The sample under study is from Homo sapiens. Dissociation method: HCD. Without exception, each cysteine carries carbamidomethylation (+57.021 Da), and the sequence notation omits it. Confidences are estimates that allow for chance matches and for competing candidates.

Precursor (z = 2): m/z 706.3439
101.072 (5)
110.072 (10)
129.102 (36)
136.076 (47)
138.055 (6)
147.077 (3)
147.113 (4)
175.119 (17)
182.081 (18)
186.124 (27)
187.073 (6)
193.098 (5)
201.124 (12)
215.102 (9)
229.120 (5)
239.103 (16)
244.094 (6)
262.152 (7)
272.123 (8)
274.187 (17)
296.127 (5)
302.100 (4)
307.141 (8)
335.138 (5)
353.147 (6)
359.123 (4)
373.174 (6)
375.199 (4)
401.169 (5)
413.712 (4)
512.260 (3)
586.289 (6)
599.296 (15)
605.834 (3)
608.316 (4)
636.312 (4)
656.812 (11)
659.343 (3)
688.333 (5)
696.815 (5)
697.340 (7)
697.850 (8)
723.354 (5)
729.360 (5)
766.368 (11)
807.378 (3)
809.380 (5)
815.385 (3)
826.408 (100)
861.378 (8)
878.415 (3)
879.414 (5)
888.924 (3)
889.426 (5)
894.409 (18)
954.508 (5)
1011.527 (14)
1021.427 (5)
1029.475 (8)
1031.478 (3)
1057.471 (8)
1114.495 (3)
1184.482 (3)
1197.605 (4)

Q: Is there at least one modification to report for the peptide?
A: Negative.

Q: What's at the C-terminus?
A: Arginine, R.

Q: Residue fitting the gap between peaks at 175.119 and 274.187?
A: For a gap of 99.068, the match is valine (V), with residue mass 99.068.

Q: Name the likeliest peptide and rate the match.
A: VDGEGKPYYEVR - 0.99

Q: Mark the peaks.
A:
826.408: y6
136.076: imm Y
186.124: int. GK
274.187: y2
175.119: y1
599.296: y10^2
1011.527: y8
201.124: int. EV-CO
656.812: y11^2
215.102: b2
272.123: b3
697.340: prec-H2O^2
373.174: a4
187.073: int. GE
244.094: int. GEG
586.289: b6
954.508: y7
401.169: b4
729.360: y5
229.120: int. EV
809.380: y6-NH3
413.712: y6^2
1197.605: y10
302.100: int. DGE
359.123: int. DGEG

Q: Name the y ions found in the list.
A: y1, y2, y5, y6, y7, y8, y10 and y11.